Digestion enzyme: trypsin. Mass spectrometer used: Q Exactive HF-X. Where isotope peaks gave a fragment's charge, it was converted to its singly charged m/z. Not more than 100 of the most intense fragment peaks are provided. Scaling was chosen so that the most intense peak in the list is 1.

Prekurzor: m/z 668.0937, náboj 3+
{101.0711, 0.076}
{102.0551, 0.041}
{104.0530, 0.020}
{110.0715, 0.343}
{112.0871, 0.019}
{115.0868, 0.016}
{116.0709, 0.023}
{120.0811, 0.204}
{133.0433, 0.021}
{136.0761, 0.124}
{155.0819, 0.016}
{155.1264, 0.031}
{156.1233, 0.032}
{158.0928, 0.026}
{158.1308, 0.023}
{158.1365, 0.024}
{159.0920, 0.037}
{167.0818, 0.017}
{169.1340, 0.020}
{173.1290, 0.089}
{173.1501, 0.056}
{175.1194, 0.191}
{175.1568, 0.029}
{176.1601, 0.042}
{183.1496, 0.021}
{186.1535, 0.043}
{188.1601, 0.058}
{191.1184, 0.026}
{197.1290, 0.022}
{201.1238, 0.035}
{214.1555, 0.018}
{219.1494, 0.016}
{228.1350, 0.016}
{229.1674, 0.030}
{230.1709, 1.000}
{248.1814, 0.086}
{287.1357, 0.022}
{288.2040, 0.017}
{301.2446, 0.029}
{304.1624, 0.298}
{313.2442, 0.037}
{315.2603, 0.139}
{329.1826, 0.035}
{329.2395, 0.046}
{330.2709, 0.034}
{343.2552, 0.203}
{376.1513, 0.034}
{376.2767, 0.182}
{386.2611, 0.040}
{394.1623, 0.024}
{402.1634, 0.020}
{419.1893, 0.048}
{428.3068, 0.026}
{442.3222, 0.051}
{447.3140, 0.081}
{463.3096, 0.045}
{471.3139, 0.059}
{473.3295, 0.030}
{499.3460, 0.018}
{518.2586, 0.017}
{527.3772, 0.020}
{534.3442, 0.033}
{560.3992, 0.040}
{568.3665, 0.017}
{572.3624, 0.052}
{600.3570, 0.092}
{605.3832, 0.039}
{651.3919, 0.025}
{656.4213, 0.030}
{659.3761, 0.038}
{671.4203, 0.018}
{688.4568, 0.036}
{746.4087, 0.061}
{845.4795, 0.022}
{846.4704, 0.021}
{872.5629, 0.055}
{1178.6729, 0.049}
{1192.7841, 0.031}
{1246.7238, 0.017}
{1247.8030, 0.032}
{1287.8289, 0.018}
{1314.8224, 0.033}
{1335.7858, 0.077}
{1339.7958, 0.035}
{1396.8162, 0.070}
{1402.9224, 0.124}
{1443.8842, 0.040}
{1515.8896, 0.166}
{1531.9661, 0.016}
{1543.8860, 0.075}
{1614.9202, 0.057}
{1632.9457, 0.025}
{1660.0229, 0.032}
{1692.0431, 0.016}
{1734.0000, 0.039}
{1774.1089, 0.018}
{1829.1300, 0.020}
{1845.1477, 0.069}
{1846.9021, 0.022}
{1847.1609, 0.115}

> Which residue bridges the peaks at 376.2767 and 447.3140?
The spacing of 71.0373 matches alanine (A), whose residue mass is 71.0371.

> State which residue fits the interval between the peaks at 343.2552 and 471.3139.
The distance between the peaks is 128.0587, which fits the residue mass of glutamine (Q), 128.0586.

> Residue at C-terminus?
That is lysine (K).

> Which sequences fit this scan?
1. [TMT6plex]-IQEPLFK[TMT6plex]QIAK[TMT6plex], 0.99

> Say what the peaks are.
230.1709  whole tag
120.0811  immonium F
343.2552  b1
376.2767  y1
315.2603  a1
1402.9224  y8
600.3570  b3
447.3140  y2
101.0711  immonium Q
471.3139  b2
572.3624  a3
102.0551  immonium E
560.3992  y3
688.4568  y4
1314.8224  b7
1660.0229  y10
1192.7841  y6
1531.9661  y9

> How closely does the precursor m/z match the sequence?
The error is -0.1 ppm relative to the theoretical m/z of 668.0938.